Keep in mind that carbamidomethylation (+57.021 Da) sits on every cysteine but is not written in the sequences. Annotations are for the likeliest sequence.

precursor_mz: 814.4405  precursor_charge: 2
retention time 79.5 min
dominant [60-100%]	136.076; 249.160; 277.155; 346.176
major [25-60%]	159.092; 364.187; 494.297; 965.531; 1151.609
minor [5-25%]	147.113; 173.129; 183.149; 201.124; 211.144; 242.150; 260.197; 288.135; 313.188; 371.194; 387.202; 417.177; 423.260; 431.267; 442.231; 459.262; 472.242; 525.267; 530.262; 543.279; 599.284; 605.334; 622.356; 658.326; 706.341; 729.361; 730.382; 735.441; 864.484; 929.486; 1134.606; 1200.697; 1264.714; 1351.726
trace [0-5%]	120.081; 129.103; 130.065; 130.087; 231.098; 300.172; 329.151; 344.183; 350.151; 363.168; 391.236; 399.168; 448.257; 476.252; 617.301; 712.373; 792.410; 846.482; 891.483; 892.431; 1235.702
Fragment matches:
ion	m/z
y1-H2O	129.103
y1-NH3	130.087
imm. Y	136.076
y1	147.113
imm. W	159.092
internal-LS-CO	173.129
internal-LS	201.124
internal-TE	231.098
internal-LQ	242.150
a2	249.160
y2	260.197
b2	277.155
internal-WT	288.135
internal-IW	300.172
internal-LQA	313.188
internal-TEL	344.183
b3-H2O	346.176
internal-QAY	363.168
b3	364.187
internal-ELQ	371.194
internal-SIW	387.202
internal-WTE-H2O	399.168
internal-WTE	417.177
y3	423.260
internal-ELQA	442.231
b4-H2O	459.262
internal-TELQ	472.242
internal-LQAY	476.252
y4	494.297
internal-IWTE	530.262
y5-NH3	605.334
y5	622.356
y6	735.441
y7	864.484
y8	965.531
y9	1151.609
y11	1351.726
Call: YLSIWTELQAYIK, probability 99%
Modified residues: none
Elemental formula: C79H118N16O21
Bond coverage: 11 of 12
Order taken from the database: Y1-L2

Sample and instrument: Biological source: Homo sapiens. Conditions of this sample: clinical group: histologically normal; time: adult; material: monocytes; extract: basic reversed-phase peptide fractionation; method: basic reversed-phase fractionation, LTQ Orbitrap Elite; fraction: 06. Ions fragmented via HCD.